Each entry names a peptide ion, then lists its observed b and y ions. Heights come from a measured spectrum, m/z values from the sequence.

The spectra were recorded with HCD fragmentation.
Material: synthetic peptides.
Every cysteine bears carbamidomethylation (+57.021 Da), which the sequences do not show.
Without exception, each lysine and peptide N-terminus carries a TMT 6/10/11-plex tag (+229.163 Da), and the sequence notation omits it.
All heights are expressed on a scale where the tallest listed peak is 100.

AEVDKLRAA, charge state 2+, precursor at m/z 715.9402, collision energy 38
301.2073 ... 35 b1
317.1932 ... 7 y3
394.2712 ... 68 y5^2
430.2499 ... 37 b2
451.7847 ... 4 y6^2
501.3189 ... 26 y7^2
529.3184 ... 12 b3
557.8472 ... 11 b6^2
565.8402 ... 6 y8^2
635.8978 ... 62 b7^2
644.3453 ... 100 b4
671.4164 ... 20 b8^2
787.5352 ... 92 y5
902.5621 ... 14 y6
1001.6031 ... 28 b5
1114.6873 ... 5 b6
1130.6731 ... 26 y8

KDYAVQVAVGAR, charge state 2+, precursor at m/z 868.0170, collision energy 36
175.1190 ... 58 y1
303.1775 ... 16 y3
402.2459 ... 12 y4
473.2831 ... 20 y5
572.3515 ... 9 y6
582.3448 ... 91 b6^2
587.4281 ... 20 b1
631.8791 ... 69 b7^2
667.3976 ... 77 b8^2
700.4100 ... 11 y7
702.4550 ... 70 b2
716.9318 ... 20 b9^2
745.4426 ... 14 b10^2
780.9611 ... 7 b11^2
799.4785 ... 7 y8
865.5184 ... 12 b3
870.5156 ... 12 y9
936.5555 ... 24 b4
1033.5789 ... 100 y10
1035.6239 ... 29 b5
1148.6058 ... 35 y11
1163.6825 ... 27 b6
1262.7509 ... 14 b7
1333.7880 ... 16 b8
1560.9150 ... 16 b11

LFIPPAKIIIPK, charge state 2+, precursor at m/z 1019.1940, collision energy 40
343.2543 ... 56 b1
376.2757 ... 9 y1
473.3285 ... 55 y2
490.3227 ... 100 b2
585.4229 ... 1 y6^2
586.4125 ... 8 y3
603.4067 ... 39 b3
613.4073 ... 7 b7^2
669.4679 ... 7 y8^2
669.9493 ... 9 b8^2
699.4966 ... 4 y4
700.4595 ... 2 b4
717.9943 ... 16 y9^2
726.4913 ... 5 b9^2
812.5807 ... 2 y5
1225.8073 ... 3 b7
1240.8757 ... 1 y7
1337.9285 ... 3 y8
1338.8914 ... 3 b8
1434.9812 ... 6 y9
1451.9755 ... 2 b9

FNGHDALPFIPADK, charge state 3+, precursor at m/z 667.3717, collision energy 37
330.1999 ... 16 y4^2
343.1846 ... 9 b4^2
376.2757 ... 26 y1
386.7419 ... 1 y5^2
400.6981 ... 100 b5^2
436.2166 ... 87 b6^2
491.3027 ... 11 y2
492.7587 ... 24 b7^2
541.2850 ... 4 b8^2
548.3030 ... 5 b3
562.3398 ... 9 y3
614.8193 ... 1 b9^2
659.3926 ... 54 y4
685.3619 ... 2 b4
772.4766 ... 3 y5
800.3889 ... 9 b5
871.4260 ... 10 b6
919.5450 ... 1 y6
984.5101 ... 10 b7
1016.5978 ... 5 y7
1228.6312 ... 1 b9

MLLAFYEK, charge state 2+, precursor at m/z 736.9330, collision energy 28
361.2107 ... 74 b1
376.2757 ... 56 y1
474.2948 ... 88 b2
505.3183 ... 28 y2
587.3788 ... 100 b3
658.4160 ... 80 b4
668.3817 ... 70 y3
805.4844 ... 39 b5
815.4501 ... 77 y4
886.4872 ... 75 y5
968.5477 ... 12 b6
999.5712 ... 36 y6
1097.5902 ... 21 b7
1112.6553 ... 33 y7

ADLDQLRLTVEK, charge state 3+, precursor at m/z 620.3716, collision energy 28
376.2757 ... 20 y1
416.2343 ... 30 b2
505.3183 ... 20 y2
521.2982 ... 20 b7^2
608.3848 ... 100 y8^2
644.3453 ... 60 b4
705.4344 ... 10 y4
722.4402 ... 20 y10^2

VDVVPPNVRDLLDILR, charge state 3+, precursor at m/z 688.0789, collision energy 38
175.1190 ... 59 y1
329.2386 ... 12 b1
401.2871 ... 76 y3
444.2656 ... 47 b2
543.3340 ... 41 b3
603.3638 ... 6 b9^2
642.4024 ... 65 b4
660.8773 ... 12 b10^2
710.9172 ... 24 y12^2
742.4822 ... 18 y6
760.4514 ... 12 y13^2
809.9856 ... 29 y14^2
831.4749 ... 100 b13^2
857.5091 ... 12 y7
867.4991 ... 18 y15^2
888.0168 ... 12 b14^2
944.5589 ... 6 b15^2

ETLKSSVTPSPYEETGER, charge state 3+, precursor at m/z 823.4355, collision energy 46
175.1190 ... 100 y1
359.2128 ... 76 b1
361.1830 ... 18 y3
460.2605 ... 80 b2
462.2307 ... 65 y4
465.8049 ... 27 b4^2
509.3209 ... 34 b5^2
552.8369 ... 63 b6^2
573.3445 ... 34 b3
591.2733 ... 35 y5
602.3711 ... 24 b7^2
652.8950 ... 32 b8^2
720.3159 ... 22 y6
744.9373 ... 19 b10^2
883.3792 ... 30 y7
930.6024 ... 6 b4
980.4319 ... 35 y8
1017.6345 ... 7 b5
1104.6665 ... 8 b6
1164.5167 ... 36 y10
1265.5645 ... 7 y11

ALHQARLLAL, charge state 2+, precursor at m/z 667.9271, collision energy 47
132.1019 ... 8 y1
203.1390 ... 10 y2
301.2073 ... 100 b1
375.7266 ... 22 b5^2
414.2914 ... 93 b2
453.7772 ... 23 b6^2
510.3192 ... 5 b7^2
551.3503 ... 82 b3
566.8613 ... 3 b8^2
585.4083 ... 8 y5
656.4454 ... 10 y6
679.4089 ... 17 b4
750.4460 ... 14 b5
784.5040 ... 10 y7
921.5629 ... 15 y8
1019.6312 ... 3 b7
1034.6470 ... 5 y9

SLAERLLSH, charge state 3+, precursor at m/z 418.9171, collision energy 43
156.0768 ... 100 y1
243.1088 ... 18 y2
317.2022 ... 29 b1
356.1928 ... 3 y3
393.7372 ... 56 b5^2
430.2863 ... 40 b2
450.2792 ... 6 b6^2
501.3234 ... 37 b3
506.8213 ... 7 b7^2
550.3373 ... 3 b8^2
625.3780 ... 2 y5
630.3660 ... 28 b4
825.4577 ... 5 y7
899.5512 ... 5 b6